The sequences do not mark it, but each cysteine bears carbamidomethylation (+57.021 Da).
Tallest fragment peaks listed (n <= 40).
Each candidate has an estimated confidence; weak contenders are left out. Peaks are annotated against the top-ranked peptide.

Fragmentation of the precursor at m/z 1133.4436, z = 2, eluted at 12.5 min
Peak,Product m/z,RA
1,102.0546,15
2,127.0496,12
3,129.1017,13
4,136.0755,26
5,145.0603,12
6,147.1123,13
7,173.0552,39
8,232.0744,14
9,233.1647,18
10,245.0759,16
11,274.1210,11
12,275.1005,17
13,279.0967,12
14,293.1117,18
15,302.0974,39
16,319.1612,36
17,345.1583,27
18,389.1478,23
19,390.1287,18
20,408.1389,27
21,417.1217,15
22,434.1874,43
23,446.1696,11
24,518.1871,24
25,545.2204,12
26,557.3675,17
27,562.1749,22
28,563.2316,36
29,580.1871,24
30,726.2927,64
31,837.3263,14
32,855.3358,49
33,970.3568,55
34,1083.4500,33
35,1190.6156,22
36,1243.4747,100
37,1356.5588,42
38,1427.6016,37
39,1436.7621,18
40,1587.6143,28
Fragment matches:
147.11 y1
319.16 y3
434.19 y4
563.23 y5
726.29 y6
855.34 y7
970.36 y8
1083.45 y9
1243.47 y10
1356.56 y11
1427.60 y12
1587.61 y13
173.06 b2
302.10 b3
580.19 b5
129.10 y1-H2O
545.22 y5-H2O
837.33 y7-H2O
562.17 b5-H2O
145.06 a2
232.07 int CA
245.08 int DE
274.12 int IC
275.10 int EY-H2O
279.10 int YD
293.11 int EY
345.16 int CAI
389.15 int CLD
390.13 int DEY-H2O
408.14 int DEY
417.12 int EDGD
446.17 int DVCA
518.19 int CLDE
102.05 immonium E
136.08 immonium Y
Peptide: GDEYDVCAICLDEYEDGDK (99%)
Chemical formula: C93H136N22O40S2
Calculated mass: 2264.8726 Da
Matched intensity: 92%
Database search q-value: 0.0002
Precursor neutral mass: 2264.873 Da

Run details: Enzyme: trypsin. Which instrument? Orbitrap Fusion Lumos.